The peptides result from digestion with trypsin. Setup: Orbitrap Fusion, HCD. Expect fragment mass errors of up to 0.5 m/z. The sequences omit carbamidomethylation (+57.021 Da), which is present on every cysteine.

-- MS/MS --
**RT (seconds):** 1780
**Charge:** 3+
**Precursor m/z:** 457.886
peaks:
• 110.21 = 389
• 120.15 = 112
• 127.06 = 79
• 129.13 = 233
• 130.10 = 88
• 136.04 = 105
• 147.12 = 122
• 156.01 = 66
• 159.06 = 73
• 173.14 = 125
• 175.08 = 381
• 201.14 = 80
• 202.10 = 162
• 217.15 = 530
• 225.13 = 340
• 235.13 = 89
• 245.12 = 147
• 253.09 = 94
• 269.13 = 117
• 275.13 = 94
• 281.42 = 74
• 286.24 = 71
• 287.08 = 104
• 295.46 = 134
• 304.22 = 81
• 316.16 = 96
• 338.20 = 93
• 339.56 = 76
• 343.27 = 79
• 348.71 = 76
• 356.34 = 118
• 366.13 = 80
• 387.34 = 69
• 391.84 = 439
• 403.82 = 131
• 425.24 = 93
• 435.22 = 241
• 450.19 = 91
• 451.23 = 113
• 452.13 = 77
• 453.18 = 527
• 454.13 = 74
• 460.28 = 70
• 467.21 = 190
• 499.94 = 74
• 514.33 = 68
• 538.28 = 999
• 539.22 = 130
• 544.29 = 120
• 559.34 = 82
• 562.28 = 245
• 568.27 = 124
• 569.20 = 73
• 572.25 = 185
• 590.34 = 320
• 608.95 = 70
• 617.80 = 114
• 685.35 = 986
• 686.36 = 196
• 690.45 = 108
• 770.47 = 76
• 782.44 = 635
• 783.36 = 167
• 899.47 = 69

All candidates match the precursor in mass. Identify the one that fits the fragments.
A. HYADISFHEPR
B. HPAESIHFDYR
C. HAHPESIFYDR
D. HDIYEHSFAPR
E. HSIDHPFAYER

Answer E: HSIDHPFAYER.

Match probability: 99%
Fragment matches: 110.21 -> imm. H, 120.15 -> imm. F, 136.04 -> imm. Y, 175.08 -> y1, 225.13 -> b2, 286.24 -> y2-H2O, 304.22 -> y2, 338.20 -> b3, 343.27 -> y5^2, 391.84 -> y6^2, 425.24 -> a4, 435.22 -> b4-H2O, 450.19 -> y3-NH3, 453.18 -> b4, 454.13 -> b4 iso1, 460.28 -> y7^2, 467.21 -> y3, 538.28 -> y4, 539.22 -> y4 iso1, 572.25 -> b5-H2O, 590.34 -> b5, 608.95 -> y10-H2O^2, 617.80 -> y10^2, 685.35 -> y5, 686.36 -> y5 iso1, 782.44 -> y6, 783.36 -> y6 iso1